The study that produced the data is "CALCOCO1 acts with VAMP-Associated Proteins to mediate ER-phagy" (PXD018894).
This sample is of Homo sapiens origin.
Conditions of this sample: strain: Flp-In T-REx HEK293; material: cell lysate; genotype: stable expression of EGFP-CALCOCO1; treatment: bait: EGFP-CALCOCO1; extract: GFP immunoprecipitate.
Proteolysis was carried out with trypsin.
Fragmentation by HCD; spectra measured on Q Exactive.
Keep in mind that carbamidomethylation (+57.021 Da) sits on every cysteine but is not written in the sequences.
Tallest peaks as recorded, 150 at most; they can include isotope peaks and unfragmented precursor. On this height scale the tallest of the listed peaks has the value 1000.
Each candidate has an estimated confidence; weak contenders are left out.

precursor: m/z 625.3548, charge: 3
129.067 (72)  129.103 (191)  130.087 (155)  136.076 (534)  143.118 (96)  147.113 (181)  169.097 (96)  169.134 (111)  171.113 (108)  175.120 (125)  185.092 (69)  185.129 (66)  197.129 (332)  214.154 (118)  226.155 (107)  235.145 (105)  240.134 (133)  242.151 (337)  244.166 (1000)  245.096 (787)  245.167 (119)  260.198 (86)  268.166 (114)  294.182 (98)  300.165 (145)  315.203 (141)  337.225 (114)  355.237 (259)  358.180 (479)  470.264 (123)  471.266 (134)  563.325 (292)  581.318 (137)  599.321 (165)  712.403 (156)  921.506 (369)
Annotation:
y(1) 147.113
y(2) 244.166
y(3) 315.203
y(5) 563.325
y(9) 921.506
b(2) 242.151
b(3) 355.237
b(5) 599.321
b(6) 712.403
y(1)-H2O 129.103
y(1)-NH3 130.087
y(2)-H2O 226.155
b(3)-H2O 337.225
b(5)-H2O 581.318
a(2) 214.154
int AP 169.097
int PM(ox) 245.096
int LPM(ox) 358.180
int LLPM(ox) 471.266
y(2) isotope 245.167
Candidates: {"QLLPM(ox)LLQGTSIFTAPK": 0.99}
PTMs: oxidation on M5; Elemental formula: C86H144N20O24S; Monoisotopic mass: 1873.0383 Da; Mass error: +2.3 ppm; Intensity explained: 70%; Bonds covered: 9 of 16; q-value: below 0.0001; Source protein: Helicase MOV-10 (MOV10, Q9HCE1); Location: 302-318; Organism: Homo sapiens; Precursor neutral mass: 1873.043 Da